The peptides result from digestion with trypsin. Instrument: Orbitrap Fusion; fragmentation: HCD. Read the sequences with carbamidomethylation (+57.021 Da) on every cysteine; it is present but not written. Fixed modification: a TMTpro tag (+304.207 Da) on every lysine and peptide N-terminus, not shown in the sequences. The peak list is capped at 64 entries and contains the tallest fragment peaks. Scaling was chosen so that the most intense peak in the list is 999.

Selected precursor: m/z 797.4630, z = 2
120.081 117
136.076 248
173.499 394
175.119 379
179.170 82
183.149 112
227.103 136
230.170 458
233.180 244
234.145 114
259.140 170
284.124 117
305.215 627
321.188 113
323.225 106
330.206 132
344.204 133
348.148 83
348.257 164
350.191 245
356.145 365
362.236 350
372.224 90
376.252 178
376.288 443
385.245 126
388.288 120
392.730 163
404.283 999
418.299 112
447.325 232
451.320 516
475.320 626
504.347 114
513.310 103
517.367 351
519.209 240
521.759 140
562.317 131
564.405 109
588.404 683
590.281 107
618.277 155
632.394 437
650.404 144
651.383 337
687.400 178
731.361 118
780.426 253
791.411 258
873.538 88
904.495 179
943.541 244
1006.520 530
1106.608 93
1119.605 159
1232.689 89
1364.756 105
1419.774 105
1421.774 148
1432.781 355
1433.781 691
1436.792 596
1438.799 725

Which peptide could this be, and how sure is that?
GIIPEEYVLTR
Match confidence: very strong, 99%

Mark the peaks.
136.076 imm(Y), 175.119 y1, 259.140 y2-NH3, 305.215 whole tag, 356.145 int PEE, 362.236 b1, 372.224 y3-NH3, 447.325 a2, 475.320 b2, 519.209 int PEEY, 588.404 b3, 618.277 int PEEYV, 651.383 y5, 731.361 int PEEYVL, 780.426 y6, 943.541 b6, 1006.520 y8, 1106.608 b7, 1119.605 y9, 1232.689 y10